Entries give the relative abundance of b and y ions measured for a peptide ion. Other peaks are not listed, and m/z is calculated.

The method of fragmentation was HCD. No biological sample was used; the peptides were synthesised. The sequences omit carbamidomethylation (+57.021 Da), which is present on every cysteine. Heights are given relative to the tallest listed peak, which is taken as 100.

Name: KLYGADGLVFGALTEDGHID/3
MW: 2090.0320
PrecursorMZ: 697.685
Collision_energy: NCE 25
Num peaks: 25
134.045 32 y1
247.129 34 y2
393.667 8 y7^2+
409.724 9 b8^2+
441.209 10 y4
450.209 14 y8^2+
459.258 9 b9^2+
532.792 10 b10^2+
556.236 23 y5
561.303 27 b11^2+
587.772 27 y11^2+
596.822 42 b12^2+
685.279 36 y6
703.888 25 b14^2+
705.357 10 b7
786.326 100 y7
818.441 45 b8
899.411 39 y8
917.509 69 b9
970.448 16 y9
979.505 13 b19^2+
1027.469 32 y10
1121.599 12 b11
1174.537 19 y11
1192.636 31 b12

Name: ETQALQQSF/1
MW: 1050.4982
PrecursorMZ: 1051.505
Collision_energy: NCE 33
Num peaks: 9
166.086 14 y1
253.118 33 y2
359.156 51 b3
381.177 15 y3
430.193 100 b4
509.235 6 y4
543.277 37 b5
671.336 12 b6
799.394 9 b7

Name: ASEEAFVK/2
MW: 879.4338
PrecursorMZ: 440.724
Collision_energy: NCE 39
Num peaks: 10
147.113 97 y1
159.076 46 b2
246.181 100 y2
288.119 1 b3
393.250 53 y3
417.162 40 b4
464.287 53 y4
593.329 45 y5
722.372 19 y6
809.404 14 y7

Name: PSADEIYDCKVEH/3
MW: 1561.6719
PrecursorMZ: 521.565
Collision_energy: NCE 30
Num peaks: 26
156.077 92 y1
185.092 34 b2
256.129 9 b3
256.645 3 y4^2+
285.119 15 y2
336.660 83 y5^2+
371.156 35 b4
384.188 26 y3
394.174 17 y6^2+
475.705 40 y7^2+
500.199 82 b5
512.283 18 y4
532.247 22 y8^2+
596.769 16 y9^2+
613.283 52 b6
639.787 4 b11^2+
654.282 30 y10^2+
672.313 39 y5
689.801 52 y11^2+
704.308 10 b12^2+
733.317 100 y12^2+
776.346 5 b7
787.340 59 y6
891.373 14 b8
950.404 72 y7
1063.488 10 y8

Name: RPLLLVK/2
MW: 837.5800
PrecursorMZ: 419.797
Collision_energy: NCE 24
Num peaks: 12
147.113 73 y1
246.181 25 y2
254.161 2 b2
297.210 6 b5^2+
346.745 2 b6^2+
359.265 4 y3
367.245 3 b3
472.349 1 y4
480.329 28 b4
593.413 100 b5
682.486 8 y6
692.482 94 b6

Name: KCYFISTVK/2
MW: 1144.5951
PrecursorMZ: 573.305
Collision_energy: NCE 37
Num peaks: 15
147.113 100 y1
246.181 42 y2
289.133 30 b2
347.229 30 y3
434.261 84 y4
452.196 9 b3
547.345 37 y5
599.265 40 b4
694.413 40 y6
712.349 19 b5
799.381 7 b6
857.477 53 y7
900.428 9 b7
999.497 5 b8
1017.507 44 y8

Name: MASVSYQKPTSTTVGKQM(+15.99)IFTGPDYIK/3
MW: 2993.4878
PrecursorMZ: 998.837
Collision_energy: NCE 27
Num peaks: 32
147.113 33 y1
203.085 17 b2
260.197 17 y2
290.117 25 b3
389.185 17 b4
423.260 33 y3
476.217 8 b5
635.340 17 y5
692.361 33 y6
728.879 17 y12^2+
757.390 17 y13^2+
767.339 8 b7
793.409 33 y7
895.434 17 b8
897.956 17 b17^2+
940.477 50 y8
971.474 17 b18^2+
1028.016 8 b19^2+
1050.538 100 y19^2+
1053.562 25 y9
1114.585 25 y20^2+
1178.615 17 y21^2+
1180.567 8 b11
1200.597 17 y10
1260.146 25 y22^2+
1286.625 33 b24^2+
1303.662 42 y23^2+
1328.656 25 y11
1456.750 8 y12
1481.730 17 b14
1513.772 25 y13
1666.847 8 b16

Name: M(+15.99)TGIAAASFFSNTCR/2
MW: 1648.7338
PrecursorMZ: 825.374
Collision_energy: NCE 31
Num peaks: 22
175.119 8 y1
249.090 75 b2
306.112 23 b3
335.150 4 y2
419.196 19 b4
436.197 4 y3
490.233 6 b5
550.240 3 y4
561.270 2 b6
632.307 2 b7
637.272 18 y5
701.333 2 y13^2+
784.341 21 y6
931.409 22 y7
1018.441 55 y8
1089.478 68 y9
1160.515 68 y10
1214.551 3 b12
1231.552 100 y11
1344.636 11 y12
1401.658 21 y13
1502.706 3 y14

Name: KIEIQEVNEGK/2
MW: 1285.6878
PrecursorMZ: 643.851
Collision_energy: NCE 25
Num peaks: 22
147.113 11 y1
204.134 61 y2
242.186 29 b2
333.177 13 y3
371.229 23 b3
447.220 29 y4
484.313 21 b4
542.288 3 b9^2+
546.288 20 y5
570.798 1 b10^2+
579.804 7 y10^2+
612.372 13 b5
675.331 30 y6
741.414 13 b6
803.389 40 y7
840.483 17 b7
916.473 39 y8
954.525 9 b8
1045.516 100 y9
1083.568 29 b9
1140.589 9 b10
1158.600 60 y10

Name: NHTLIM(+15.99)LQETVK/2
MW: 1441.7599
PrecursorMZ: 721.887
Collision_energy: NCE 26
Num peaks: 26
147.113 9 y1
246.181 6 y2
252.109 100 b2
347.229 8 y3
353.157 25 b3
420.226 1 b7^2+
466.241 15 b4
476.271 8 y4
484.255 4 b8^2+
548.776 3 b9^2+
579.325 11 b5
596.336 3 y10^2+
599.300 4 b10^2+
604.330 6 y5
664.866 24 y11^2+
717.414 9 y6
726.360 6 b6
839.444 5 b7
864.450 19 y7
967.503 4 b8
977.534 29 y8
1090.618 32 y9
1096.546 5 b9
1191.665 61 y10
1197.593 3 b10
1296.662 3 b11

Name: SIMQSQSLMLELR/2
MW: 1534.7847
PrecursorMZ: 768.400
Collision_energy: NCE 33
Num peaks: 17
175.119 13 y1
201.123 46 b2
288.203 28 y2
332.164 10 b3
417.246 17 y3
460.222 3 b4
530.330 22 y4
547.254 4 b5
661.370 34 y5
668.342 3 y11^2+
675.313 1 b6
774.454 21 y6
861.486 52 y7
989.545 34 y8
1076.577 100 y9
1204.635 35 y10
1335.676 25 y11

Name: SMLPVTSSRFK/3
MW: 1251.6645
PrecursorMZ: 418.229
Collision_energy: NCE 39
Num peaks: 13
147.113 10 y1
219.080 25 b2
294.181 5 y2
312.677 2 y5^2+
332.164 2 b3
363.201 3 y6^2+
412.735 1 y7^2+
461.261 5 y8^2+
537.314 7 y4
624.346 22 y5
725.394 100 y6
824.462 40 y7
921.515 8 y8